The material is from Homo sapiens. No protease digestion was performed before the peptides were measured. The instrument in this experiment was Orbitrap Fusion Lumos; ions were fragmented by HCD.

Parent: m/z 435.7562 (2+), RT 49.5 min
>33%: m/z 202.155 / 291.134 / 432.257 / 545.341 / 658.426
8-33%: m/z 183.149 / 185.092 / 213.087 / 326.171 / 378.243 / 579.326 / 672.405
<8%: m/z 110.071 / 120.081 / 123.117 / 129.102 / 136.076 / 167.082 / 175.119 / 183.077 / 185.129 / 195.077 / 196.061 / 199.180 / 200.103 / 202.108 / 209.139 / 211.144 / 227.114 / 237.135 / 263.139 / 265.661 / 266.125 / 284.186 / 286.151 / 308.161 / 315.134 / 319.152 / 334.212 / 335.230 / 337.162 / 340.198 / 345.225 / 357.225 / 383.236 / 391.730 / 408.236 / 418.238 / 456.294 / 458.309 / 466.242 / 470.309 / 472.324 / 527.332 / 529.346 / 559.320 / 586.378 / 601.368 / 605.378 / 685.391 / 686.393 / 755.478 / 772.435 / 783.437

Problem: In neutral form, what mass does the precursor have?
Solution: Multiplying (m/z − 1.00728) by 2 gives a neutral mass of 869.498 Da.

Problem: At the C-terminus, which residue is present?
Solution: Alanine (A).

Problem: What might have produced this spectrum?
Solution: DPIISRVA
Reliability: secure

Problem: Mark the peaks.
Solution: 345.225 y3, 432.257 y4, 545.341 y5, 658.426 y6, 755.478 y7, 378.243 y7^2, 213.087 b2, 326.171 b3, 527.332 y5-H2O, 195.077 b2-H2O, 308.161 b3-H2O, 185.092 a2, 183.149 internal PI-CO, 211.144 internal PI, 357.225 internal ISR, 456.294 internal ISRV, 470.309 internal IISR

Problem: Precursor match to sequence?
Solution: The error is +0.9 ppm relative to the theoretical m/z of 435.7558.

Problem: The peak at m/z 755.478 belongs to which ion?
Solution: m/z 755.478 is identified as y7, representing the last 7 residues (PIISRVA), charge 1+.

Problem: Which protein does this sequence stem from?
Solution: Protein BTG2 (BTG2, P78543), residues 75 to 82.

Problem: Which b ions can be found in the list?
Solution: b2 and b3.